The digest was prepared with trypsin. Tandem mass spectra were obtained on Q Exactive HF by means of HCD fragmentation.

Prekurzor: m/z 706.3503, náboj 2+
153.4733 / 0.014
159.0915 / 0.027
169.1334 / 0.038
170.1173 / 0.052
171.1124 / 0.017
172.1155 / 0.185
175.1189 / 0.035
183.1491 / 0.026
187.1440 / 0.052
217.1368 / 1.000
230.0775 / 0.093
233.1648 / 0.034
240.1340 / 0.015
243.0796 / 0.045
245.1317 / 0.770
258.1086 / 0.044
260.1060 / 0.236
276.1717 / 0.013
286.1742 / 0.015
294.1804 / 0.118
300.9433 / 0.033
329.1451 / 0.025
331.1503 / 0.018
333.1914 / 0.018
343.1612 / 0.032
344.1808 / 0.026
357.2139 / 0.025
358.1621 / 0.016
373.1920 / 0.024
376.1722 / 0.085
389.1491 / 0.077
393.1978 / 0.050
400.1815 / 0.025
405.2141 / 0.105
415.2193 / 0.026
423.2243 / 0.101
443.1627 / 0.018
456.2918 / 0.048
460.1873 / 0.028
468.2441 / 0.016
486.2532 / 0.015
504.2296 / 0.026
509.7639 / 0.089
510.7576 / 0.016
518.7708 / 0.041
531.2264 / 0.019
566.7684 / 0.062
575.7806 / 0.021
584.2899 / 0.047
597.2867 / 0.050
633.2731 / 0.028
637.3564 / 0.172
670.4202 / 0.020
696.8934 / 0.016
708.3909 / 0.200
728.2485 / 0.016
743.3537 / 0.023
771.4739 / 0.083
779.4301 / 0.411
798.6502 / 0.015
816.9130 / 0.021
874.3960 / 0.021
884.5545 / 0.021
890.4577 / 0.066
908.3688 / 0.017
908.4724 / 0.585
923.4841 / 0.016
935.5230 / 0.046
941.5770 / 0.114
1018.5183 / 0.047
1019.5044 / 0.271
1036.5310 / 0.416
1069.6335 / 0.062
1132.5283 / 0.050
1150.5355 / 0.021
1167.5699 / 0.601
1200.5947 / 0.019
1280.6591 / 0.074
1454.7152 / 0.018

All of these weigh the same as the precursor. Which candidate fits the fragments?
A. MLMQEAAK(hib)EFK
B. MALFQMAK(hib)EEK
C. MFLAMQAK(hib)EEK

Choice A (MLMQEAAK(hib)EFK).

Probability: 0.90
Annotated peaks:
* 217.1368 = a2
* 245.1317 = b2
* 258.1086 = int. QE
* 260.1060 = int. MQ
* 276.1717 = y2-H2O
* 286.1742 = int. AK(hib)
* 294.1804 = y2
* 329.1451 = int. QEA
* 344.1808 = int. K(hib)E
* 357.2139 = int. AAK(hib)
* 358.1621 = b3-H2O
* 373.1920 = int. LMQ
* 376.1722 = b3
* 389.1491 = int. MQE
* 400.1815 = int. QEAA
* 405.2141 = y3-H2O
* 415.2193 = int. AK(hib)E
* 423.2243 = y3
* 460.1873 = int. MQEA
* 486.2532 = int. EAAK(hib)
* 504.2296 = b4
* 509.7639 = y8-H2O^2
* 518.7708 = y8^2
* 575.7806 = y9-NH3^2
* 584.2899 = y9^2
* 633.2731 = b5
* 637.3564 = y4
* 708.3909 = y5
* 779.4301 = y6
* 890.4577 = y7-H2O
* 908.4724 = y7
* 1018.5183 = y8-H2O
* 1019.5044 = y8-NH3
* 1036.5310 = y8
* 1150.5355 = y9-NH3
* 1167.5699 = y9
* 1280.6591 = y10